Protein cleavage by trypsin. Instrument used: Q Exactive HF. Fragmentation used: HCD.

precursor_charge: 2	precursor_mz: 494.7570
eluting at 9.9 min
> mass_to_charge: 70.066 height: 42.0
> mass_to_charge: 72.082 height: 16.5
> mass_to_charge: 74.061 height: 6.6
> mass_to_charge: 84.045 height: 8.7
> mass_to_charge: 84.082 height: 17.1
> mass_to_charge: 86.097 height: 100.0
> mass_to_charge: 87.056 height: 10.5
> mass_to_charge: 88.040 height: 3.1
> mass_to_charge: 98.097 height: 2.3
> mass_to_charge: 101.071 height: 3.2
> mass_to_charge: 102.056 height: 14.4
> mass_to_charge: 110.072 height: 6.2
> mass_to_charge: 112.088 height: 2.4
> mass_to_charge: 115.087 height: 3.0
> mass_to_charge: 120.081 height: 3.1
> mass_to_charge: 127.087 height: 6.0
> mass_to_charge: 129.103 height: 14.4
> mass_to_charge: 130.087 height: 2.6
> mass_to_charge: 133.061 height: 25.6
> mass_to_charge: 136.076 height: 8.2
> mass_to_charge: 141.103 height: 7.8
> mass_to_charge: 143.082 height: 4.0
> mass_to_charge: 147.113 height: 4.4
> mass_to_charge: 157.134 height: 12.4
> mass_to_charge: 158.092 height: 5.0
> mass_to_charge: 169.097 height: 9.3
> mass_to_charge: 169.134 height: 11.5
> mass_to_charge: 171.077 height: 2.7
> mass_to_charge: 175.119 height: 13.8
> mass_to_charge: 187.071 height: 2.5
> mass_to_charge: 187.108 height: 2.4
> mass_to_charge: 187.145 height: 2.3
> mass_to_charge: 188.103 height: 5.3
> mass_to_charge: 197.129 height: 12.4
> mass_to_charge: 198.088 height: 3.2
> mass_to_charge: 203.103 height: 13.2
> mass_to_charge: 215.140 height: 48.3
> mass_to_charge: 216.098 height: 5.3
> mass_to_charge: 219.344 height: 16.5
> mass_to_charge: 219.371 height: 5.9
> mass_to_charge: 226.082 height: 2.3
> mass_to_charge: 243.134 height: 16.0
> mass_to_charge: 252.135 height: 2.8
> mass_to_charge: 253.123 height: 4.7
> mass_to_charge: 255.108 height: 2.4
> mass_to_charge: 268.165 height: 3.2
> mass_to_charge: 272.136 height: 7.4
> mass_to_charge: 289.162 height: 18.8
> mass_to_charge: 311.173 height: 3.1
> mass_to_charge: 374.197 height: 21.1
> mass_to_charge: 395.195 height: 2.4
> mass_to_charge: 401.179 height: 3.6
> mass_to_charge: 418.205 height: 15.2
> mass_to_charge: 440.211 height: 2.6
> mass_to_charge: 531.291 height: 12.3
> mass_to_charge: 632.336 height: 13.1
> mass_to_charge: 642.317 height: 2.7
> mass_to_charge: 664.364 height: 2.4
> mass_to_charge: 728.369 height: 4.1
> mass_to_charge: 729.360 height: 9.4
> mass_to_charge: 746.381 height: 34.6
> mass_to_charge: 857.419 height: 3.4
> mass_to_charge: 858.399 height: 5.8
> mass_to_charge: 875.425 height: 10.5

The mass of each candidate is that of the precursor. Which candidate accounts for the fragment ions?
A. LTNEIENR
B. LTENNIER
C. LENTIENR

C, peptide LENTIENR. The matched b and y ions number 6 for A, 4 for B and 8 for C.

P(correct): 99%
Matched peaks: imm T at 74.061, imm E-H2O at 84.045, imm L/I at 86.097, imm N at 87.056, imm E at 102.056, imm R-NH3 at 112.088, y(1)-NH3 at 158.092, y(1) at 175.119, internal-NT-CO at 188.103, internal-NT-H2O at 198.088, a(2) at 215.140, internal-NT at 216.098, b(2) at 243.134, y(2)-NH3 at 272.136, y(2) at 289.162, y(3)-NH3 at 401.179, y(3) at 418.205, b(4)-H2O at 440.211, y(4) at 531.291, y(5) at 632.336, y(6)-H2O at 728.369, y(6)-NH3 at 729.360, y(6) at 746.381, y(7)-H2O at 857.419, y(7)-NH3 at 858.399, y(7) at 875.425